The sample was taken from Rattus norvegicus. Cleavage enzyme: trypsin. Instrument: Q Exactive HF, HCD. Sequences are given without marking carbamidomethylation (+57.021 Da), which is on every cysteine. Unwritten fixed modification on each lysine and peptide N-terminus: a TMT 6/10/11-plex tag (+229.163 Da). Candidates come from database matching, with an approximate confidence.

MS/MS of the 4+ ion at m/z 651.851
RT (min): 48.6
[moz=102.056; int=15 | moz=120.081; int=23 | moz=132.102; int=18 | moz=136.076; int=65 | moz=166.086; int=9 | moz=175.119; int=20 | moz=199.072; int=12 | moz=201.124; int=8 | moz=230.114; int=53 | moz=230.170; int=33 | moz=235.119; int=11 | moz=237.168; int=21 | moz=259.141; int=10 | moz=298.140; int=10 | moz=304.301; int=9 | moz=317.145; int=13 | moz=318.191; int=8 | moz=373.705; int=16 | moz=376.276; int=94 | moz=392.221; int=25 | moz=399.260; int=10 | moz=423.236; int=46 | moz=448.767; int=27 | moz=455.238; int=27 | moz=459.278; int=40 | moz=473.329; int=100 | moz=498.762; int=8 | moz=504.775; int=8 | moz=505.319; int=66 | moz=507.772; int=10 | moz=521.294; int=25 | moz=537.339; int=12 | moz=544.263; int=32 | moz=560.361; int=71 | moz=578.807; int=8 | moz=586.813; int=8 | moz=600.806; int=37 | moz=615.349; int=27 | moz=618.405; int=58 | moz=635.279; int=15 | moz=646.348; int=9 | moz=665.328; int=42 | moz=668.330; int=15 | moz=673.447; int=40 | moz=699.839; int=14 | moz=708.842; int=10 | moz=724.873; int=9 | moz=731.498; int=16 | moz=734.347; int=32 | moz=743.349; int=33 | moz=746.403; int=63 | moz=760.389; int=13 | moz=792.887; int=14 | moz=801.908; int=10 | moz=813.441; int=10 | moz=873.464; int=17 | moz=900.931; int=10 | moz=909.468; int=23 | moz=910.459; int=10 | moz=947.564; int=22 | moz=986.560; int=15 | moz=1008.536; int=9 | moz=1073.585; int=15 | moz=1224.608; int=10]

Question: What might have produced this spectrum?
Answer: AHVFECNLESSVESIISPK
Posterior probability: 99%

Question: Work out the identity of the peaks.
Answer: 376.276 [y1]; 473.329 [y2]; 237.168 [y2^2+]; 560.361 [y3]; 673.447 [y4]; 537.339 [b3]; 813.441 [b5]; 544.263 [b7^2+]; 600.806 [b8^2+]; 665.328 [b9^2+]; 708.842 [b10^2+]; 699.839 [b10-H2O^2+]; 743.349 [b11-H2O^2+]; 792.887 [b12-H2O^2+]; 900.931 [b14-H2O^2+]; 102.056 [imm(E)]; 120.081 [imm(F)]; 230.170 [tag ion]

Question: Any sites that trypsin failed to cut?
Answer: Missed cleavages: none.

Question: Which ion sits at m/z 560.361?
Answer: Identity of m/z 560.361: y3 - the last 3 residues (SPK), charge 1+.

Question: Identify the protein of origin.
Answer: RAD21 homolog (S. pombe) (Rad21, A0A8I6ANZ0), residues 30 to 48.